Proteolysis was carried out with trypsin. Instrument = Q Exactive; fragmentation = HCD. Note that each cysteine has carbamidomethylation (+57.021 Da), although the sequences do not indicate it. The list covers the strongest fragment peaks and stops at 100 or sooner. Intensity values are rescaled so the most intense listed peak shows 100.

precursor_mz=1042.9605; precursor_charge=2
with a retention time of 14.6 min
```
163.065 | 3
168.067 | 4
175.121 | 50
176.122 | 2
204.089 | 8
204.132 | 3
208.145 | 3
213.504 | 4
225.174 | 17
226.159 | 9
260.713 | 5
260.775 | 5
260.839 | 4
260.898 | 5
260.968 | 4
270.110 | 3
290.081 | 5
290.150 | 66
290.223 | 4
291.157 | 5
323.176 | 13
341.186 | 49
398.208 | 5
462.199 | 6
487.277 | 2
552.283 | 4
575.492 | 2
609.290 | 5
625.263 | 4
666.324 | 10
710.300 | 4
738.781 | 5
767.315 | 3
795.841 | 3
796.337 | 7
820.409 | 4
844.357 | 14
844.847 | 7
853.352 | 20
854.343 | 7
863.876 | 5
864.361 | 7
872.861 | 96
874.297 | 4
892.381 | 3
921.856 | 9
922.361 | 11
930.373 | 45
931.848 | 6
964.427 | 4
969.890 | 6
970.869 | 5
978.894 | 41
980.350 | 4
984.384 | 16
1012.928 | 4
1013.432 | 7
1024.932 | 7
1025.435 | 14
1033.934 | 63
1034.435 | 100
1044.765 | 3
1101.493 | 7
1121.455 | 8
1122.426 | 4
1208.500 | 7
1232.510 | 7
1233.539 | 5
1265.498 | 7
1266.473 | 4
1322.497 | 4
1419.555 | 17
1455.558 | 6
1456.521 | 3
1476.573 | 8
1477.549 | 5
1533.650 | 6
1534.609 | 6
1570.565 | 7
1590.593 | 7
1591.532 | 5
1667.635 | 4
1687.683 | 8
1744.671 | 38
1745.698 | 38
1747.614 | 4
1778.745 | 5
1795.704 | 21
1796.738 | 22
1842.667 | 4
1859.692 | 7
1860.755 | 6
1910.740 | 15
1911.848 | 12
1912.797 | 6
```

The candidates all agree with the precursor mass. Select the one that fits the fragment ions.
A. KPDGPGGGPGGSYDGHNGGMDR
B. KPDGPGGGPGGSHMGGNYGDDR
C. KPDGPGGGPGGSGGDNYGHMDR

KPDGPGGGPGGSHMGGNYGDDR, listed as B.

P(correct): 0.99
Marked peaks: 1034.435 precursor-NH3++; 872.861 y19++; 290.150 y2; 1033.934 precursor-H2O++; 175.121 y1; 341.186 b3; 930.373 y20++; 978.894 y21++; 853.352 y8; 1419.555 y14; 984.384 y9; 1910.740 b21; 844.357 y18++; 323.176 b3-H2O; 922.361 y20-NH3++ isotope; 666.324 b8; 226.159 b2; 921.856 y20-NH3++; 1687.683 y18; 1121.455 y10; 1476.573 y15; 864.361 y19-NH3++; 1101.493 b13; 1265.498 y12; 796.337 y7; 1208.500 y11; 969.890 y21-H2O++; 462.199 y4; 1533.650 y16; 1778.745 b20-NH3; 398.208 b4; 609.290 b7; 820.409 b10; 552.283 b6; 710.300 y14++; 625.263 y5; 1322.497 y13; 208.145 b2-H2O; 270.110 int. PDG; 767.315 y16++; 795.841 y17++; 176.122 y1 isotope